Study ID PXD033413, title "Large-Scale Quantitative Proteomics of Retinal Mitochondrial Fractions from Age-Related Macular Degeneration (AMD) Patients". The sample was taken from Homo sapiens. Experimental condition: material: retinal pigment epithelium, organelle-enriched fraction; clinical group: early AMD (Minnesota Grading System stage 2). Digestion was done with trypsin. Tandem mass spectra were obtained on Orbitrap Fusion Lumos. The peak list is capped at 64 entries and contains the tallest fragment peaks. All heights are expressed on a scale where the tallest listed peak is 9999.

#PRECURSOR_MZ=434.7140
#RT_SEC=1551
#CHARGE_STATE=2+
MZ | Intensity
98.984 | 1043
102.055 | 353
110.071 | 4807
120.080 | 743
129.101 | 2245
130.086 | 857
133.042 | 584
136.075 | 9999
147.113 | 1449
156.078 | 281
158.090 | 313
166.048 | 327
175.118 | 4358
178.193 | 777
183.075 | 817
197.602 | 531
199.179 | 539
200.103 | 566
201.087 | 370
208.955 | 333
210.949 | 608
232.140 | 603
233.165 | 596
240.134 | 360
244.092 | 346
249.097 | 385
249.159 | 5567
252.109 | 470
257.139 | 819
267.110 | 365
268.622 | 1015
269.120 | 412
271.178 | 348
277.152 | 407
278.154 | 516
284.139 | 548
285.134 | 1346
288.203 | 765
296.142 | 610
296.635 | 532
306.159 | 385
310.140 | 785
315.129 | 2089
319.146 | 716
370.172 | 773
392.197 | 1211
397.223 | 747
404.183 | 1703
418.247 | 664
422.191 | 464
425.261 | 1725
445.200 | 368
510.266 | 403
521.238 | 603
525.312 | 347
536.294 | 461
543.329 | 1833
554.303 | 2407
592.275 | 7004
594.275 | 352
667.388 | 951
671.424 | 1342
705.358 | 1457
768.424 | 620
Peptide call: YIAENMK
Assignment confidence: very high, 99%
Calculated monoisotopic mass: 867.4160 Da; Explained intensity: 44%; Bonds covered: 6 of 6; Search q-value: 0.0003; Source protein: Neuronal acetylcholine receptor subunit alpha-3 (CHRNA3, P32297); Protein positions: 450-456; Protein's organism: Homo sapiens; Measured neutral mass: 867.413 Da; Order taken from the database: none
Ions assigned:
immonium E 102.055
y1-H2O 129.101
y1-NH3 130.086
immonium Y 136.075
y1 147.113
a2 249.159
b2 277.152
y2 278.154
int. AEN 315.129
y3 392.197
y4 521.238
y5 592.275
y6 705.358